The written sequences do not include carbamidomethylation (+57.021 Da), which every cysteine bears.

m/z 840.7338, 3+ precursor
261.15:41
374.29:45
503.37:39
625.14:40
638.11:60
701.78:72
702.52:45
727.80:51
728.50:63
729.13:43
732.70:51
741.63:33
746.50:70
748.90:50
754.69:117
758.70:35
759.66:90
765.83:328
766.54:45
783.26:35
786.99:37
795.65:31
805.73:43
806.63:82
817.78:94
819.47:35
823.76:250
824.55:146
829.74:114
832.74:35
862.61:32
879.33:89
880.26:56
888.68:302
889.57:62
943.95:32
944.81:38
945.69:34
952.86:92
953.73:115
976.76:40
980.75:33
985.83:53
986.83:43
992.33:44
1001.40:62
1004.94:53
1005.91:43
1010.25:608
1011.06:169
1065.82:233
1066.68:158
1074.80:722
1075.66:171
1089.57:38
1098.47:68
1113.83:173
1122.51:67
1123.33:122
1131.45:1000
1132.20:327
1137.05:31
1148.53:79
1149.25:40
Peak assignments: 261.15 = b2 | 374.29 = b3 | 746.50 = b6 | 823.76 = y15²⁺ | 879.33 = y16-H2O²⁺ or y16-NH3²⁺ | 952.86 = y17²⁺ | 1089.57 = y10 | 1131.45 = b20²⁺
Peptide: (+26.02)-AYLENEEEDNPTIGDMIGDKLK
Conf.: 0.85
Alternative assignments: other [0.15]
Calculated mass: 2519.1737 Da; Backbone bonds with an ion: 7 of 21; From protein: Small ribosomal subunit protein bS1 (rpsA, Q99U14); Location: 366-387; Species: Staphylococcus aureus; Residues the ladder does not order: A1-Y2, E4-N5, E8-T12, I13-K20, L21-K22

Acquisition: The biological material was derived from Staphylococcus aureus subsp. aureus str. Newman. Protein digestion was performed with trypsin. Peptide fragmentation: CID. Fragment m/z values are accurate only to about 0.5.